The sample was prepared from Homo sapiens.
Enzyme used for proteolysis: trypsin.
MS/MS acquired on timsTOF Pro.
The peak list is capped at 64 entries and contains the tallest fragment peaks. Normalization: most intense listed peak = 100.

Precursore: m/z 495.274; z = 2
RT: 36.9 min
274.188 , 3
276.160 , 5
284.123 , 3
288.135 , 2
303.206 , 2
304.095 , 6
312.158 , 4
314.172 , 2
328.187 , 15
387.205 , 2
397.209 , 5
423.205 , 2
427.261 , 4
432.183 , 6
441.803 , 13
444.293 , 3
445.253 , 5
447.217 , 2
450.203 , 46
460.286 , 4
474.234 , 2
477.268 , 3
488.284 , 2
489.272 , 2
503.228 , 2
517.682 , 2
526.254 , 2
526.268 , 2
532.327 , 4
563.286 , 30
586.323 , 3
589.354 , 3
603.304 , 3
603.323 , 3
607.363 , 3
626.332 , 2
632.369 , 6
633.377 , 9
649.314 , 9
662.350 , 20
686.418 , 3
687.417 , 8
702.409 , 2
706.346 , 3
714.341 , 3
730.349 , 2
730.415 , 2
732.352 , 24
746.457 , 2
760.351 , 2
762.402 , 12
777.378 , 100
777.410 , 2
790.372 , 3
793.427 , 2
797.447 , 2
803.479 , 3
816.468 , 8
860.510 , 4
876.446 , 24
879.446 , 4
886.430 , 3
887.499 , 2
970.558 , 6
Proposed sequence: LVDVIC[Propionamide]EK
Confidence: 99%
Alternative assignments: none in contention
Modifications: propionamide on C6 | Chemical formula: C43H76N10O14S | Explained intensity: 56% | Bond coverage: 6 of 7
Peaks accounted for: 777.378 -> y(6), 450.203 -> y(3), 563.286 -> y(4), 876.446 -> y(7), 662.350 -> y(5), 328.187 -> b(3), 304.095 -> int. C[Propionamide]E, 432.183 -> y(3)-H2O, 276.160 -> y(2), 427.261 -> b(4), 314.172 -> int. VDV, 288.135 -> int. IC[Propionamide], 387.205 -> int. VIC[Propionamide], 760.351 -> y(6)-NH3